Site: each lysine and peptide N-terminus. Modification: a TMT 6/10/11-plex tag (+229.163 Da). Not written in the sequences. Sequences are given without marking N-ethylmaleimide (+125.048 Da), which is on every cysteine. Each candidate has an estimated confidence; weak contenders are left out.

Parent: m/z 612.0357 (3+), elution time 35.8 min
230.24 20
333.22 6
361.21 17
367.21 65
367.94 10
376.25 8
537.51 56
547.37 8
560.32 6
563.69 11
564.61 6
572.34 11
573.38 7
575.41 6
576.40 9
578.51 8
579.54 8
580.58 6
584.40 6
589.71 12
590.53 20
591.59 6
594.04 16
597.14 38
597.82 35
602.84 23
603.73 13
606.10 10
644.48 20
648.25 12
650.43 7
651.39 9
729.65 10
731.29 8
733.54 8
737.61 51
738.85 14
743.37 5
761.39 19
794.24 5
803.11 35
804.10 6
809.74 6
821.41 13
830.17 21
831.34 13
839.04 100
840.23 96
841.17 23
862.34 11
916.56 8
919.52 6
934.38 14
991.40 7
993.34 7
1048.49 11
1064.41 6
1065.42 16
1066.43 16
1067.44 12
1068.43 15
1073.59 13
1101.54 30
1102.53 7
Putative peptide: MWTLPQDKK, probability 99%
Modifications: only the fixed ones; Formula: C76[13C]12H143N16[15N]3O20S; Calculated monoisotopic mass: 1833.0791 Da; Bonds covered: 6 of 8; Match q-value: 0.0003; Source protein: p21-activated protein kinase-interacting protein 1 (Pak1ip1, Q9DCE5); Measured neutral mass: 1833.085 Da
What each peak is:
230.24 20 n/a
333.22 6 a1
361.21 17 b1
367.21 65 y2++
367.94 10 n/a
376.25 8 y1
537.51 56 y5++
547.37 8 b2
560.32 6 n/a
563.69 11 n/a
564.61 6 n/a
572.34 11 n/a
573.38 7 n/a
575.41 6 n/a
576.40 9 n/a
578.51 8 n/a
579.54 8 n/a
580.58 6 n/a
584.40 6 n/a
589.71 12 n/a
590.53 20 n/a
591.59 6 n/a
594.04 16 y6++
597.14 38 n/a
597.82 35 n/a
602.84 23 n/a
603.73 13 n/a
606.10 10 p-H2O+++
644.48 20 y7++
648.25 12 b3
650.43 7 n/a
651.39 9 n/a
729.65 10 n/a
731.29 8 n/a
733.54 8 y2
737.61 51 y8++
738.85 14 n/a
743.37 5 b4-H2O
761.39 19 b4
794.24 5 n/a
803.11 35 n/a
804.10 6 n/a
809.74 6 n/a
821.41 13 n/a
830.17 21 n/a
831.34 13 n/a
839.04 100 n/a
840.23 96 n/a
841.17 23 n/a
862.34 11 n/a
916.56 8 n/a
919.52 6 n/a
934.38 14 n/a
991.40 7 n/a
993.34 7 n/a
1048.49 11 n/a
1064.41 6 n/a
1065.42 16 n/a
1066.43 16 n/a
1067.44 12 n/a
1068.43 15 n/a
1073.59 13 y5
1101.54 30 b7
1102.53 7 b7 isotope

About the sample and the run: Taxon: Mus musculus. The protease used was trypsin. Instrument: LTQ Orbitrap Velos (fragmentation by CID). Expect fragment mass errors of up to 0.5 m/z.